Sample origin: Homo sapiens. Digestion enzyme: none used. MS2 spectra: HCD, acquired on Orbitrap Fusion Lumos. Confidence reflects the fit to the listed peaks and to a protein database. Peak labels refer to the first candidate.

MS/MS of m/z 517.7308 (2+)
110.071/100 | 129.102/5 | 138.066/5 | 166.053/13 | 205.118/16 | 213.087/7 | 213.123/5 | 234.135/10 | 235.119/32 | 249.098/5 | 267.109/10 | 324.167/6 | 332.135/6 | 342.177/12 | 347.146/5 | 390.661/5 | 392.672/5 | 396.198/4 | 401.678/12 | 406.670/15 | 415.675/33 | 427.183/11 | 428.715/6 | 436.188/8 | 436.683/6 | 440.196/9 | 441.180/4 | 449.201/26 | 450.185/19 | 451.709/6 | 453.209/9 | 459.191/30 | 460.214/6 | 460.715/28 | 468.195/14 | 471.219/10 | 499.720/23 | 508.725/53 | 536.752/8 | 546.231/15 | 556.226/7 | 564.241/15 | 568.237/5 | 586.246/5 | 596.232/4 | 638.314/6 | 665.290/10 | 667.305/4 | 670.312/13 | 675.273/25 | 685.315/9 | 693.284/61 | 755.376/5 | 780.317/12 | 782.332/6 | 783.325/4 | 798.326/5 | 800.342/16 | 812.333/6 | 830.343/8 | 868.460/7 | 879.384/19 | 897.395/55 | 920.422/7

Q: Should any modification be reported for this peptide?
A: Nope.

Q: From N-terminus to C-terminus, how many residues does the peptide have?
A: A total of 9 residues.

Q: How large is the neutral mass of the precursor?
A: 1033.447 Da, where the mass equals 2 times (m/z − 1.00728).

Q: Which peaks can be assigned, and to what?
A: 205.118 (y2); 342.177 (y3); 471.219 (y4); 586.246 (y5); 685.315 (y6); 800.342 (y7); 897.395 (y8); 449.201 (y8(2+)); 235.119 (b2); 564.241 (b5); 693.284 (b6); 347.146 (b6(2+)); 830.343 (b7); 415.675 (b7(2+)); 459.191 (b8(2+)); 324.167 (y3-H2O); 453.209 (y4-H2O); 568.237 (y5-H2O); 667.305 (y6-H2O); 782.332 (y7-H2O); 879.384 (y8-H2O); 440.196 (y8-H2O(2+)); 332.135 (b3-H2O); 546.231 (b5-H2O); 675.273 (b6-H2O); 812.333 (b7-H2O); 406.670 (b7-H2O(2+)); 450.185 (b8-H2O(2+)); 665.290 (a6); 508.725 (precursor-H2O(2+)); 213.087 (int(PD)); 249.098 (int(EH-H2O)); 267.109 (int(EH)); 427.183 (int(PDVD)); 556.226 (int(PDVDE)); 110.071 (H immonium)

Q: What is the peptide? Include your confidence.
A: HPDVDEHSV (very strong, 99%)

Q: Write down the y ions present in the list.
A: y2, y3, y4, y5, y6, y7 and y8.

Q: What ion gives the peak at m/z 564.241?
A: m/z 564.241 represents b5, namely the first 5 residues (HPDVD), charge 1+.